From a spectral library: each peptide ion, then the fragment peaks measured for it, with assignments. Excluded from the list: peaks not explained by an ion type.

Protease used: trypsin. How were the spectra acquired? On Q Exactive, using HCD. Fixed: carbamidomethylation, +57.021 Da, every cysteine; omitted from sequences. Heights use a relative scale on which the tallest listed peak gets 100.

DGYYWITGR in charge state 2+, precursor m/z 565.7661
136.08 <100> "imm Y"
145.06 <2> "a2+"
158.09 <3> "y1-NH3+"
159.08 <1> "TG internal"
159.09 <7> "imm W"
173.06 <3> "b2+"
175.12 <11> "y1+"
187.14 <5> "IT-CO internal"
197.13 <4> "IT-H2O internal"
215.14 <3> "IT internal"
232.14 <4> "y2+"
308.13 <2> "a3+"
316.16 <3> "y3-NH3+"
333.19 <14> "y3+"
336.12 <16> "b3+"
350.15 <4> "YW internal"
446.27 <27> "y4+"
632.35 <56> "y5+"
795.42 <35> "y6+"
958.49 <3> "y7+"
Probability: 95%

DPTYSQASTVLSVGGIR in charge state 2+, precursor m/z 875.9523
136.08 <45> "imm Y"
175.12 <53> "y1+"
185.09 <15> "a2+"
213.09 <15> "b2+"
296.12 <57> "b3-H2O+"
314.14 <52> "b3+"
402.25 <21> "y4+"
449.20 <13> "a4+"
459.19 <29> "b4-H2O+"
477.20 <12> "b4+"
546.22 <9> "b5-H2O+"
564.23 <17> "b5+"
588.35 <29> "y6+"
692.29 <10> "b6+"
701.43 <31> "y7+"
763.33 <17> "b7+"
800.50 <14> "y8+"
901.55 <27> "y9+"
1059.62 <66> "y11+"
1187.68 <32> "y12+"
1256.69 <12> "y13-H2O+"
1274.71 <100> "y13+"
1437.77 <31> "y14+"
Probability: 99%